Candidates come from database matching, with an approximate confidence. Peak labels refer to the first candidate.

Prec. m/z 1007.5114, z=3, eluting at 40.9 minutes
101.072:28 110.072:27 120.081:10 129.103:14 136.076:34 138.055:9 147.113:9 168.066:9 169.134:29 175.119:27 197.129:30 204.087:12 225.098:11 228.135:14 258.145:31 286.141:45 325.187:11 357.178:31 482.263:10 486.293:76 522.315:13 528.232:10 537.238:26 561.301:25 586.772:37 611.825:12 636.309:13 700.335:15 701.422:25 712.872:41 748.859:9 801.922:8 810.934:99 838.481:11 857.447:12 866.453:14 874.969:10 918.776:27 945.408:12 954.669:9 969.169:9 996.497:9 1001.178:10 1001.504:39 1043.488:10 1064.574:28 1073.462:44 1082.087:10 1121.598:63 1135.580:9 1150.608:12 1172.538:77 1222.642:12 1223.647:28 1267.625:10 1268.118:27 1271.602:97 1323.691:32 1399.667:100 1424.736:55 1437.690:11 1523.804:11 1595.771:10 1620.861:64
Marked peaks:
| m/z | ion |
|---|---|
| 147.113 | y1 +K |
| 486.293 | y4 +PLE |
| 701.422 | y6 +SK |
| 838.481 | y7 +H |
| 1064.574 | y9 +PE |
| 1121.598 | y10 +G |
| 561.301 | y10 2+ |
| 1222.642 | y11 +T |
| 611.825 | y11 2+ |
| 1323.691 | y12 +T |
| 1424.736 | y13 +T |
| 712.872 | y13 2+ |
| 1523.804 | y14 +V |
| 1620.861 | y15 +P |
| 810.934 | y15 2+ |
| 874.969 | y16 2+ +Q |
| 286.141 | b3 +DGL |
| 357.178 | b4 +A |
| 945.408 | b9 |
| 1073.462 | b10 +Q |
| 537.238 | b10 2+ |
| 1172.538 | b11 +V |
| 586.772 | b11 2+ |
| 1271.602 | b12 +V |
| 636.309 | b12 2+ |
| 1399.667 | b13 +Q |
| 700.335 | b13 2+ |
| 748.859 | b14 2+ +P |
| 1595.771 | b15 +V |
| 1267.625 | b24 2+ |
| 129.103 | y1-H2O |
| 801.922 | y15-H2O 2+ |
| 866.453 | y16-NH3 2+ |
| 528.232 | b10-H2O 2+ |
| 258.145 | a3 |
| 1001.178 | prec-H2O 3+ |
| 1001.504 | prec-NH3 3+ |
| 169.134 | internal-PV-CO |
| 197.129 | internal-PV |
| 225.098 | internal-HS |
| 228.135 | internal-QV |
| 325.187 | internal-VQP |
| 101.072 | Imm-Q |
| 110.072 | Imm-H |
| 136.076 | Imm-Y |
| 1223.647 | y11 13C |
| 1268.118 | b24 2+ 13C |
Proposed sequence: DGLASYNHSQVVQPVTTTGPEHSKPLEK selected as M+1
Reliability: strong
PTMs: none | Elemental formula: C131H207N37O45 | Calculated monoisotopic mass: 3018.5047 Da | Backbone bonds with an ion: 17 of 27 | Species: Homo sapiens

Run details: The sample derives from Homo sapiens. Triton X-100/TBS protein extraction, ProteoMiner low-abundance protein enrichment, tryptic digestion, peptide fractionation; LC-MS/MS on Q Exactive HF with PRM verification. Conditions of this sample: material: kidney tissue; method: LC-MS/MS, Q Exactive HF. Cleaved with trypsin. Ion dissociation was performed by HCD.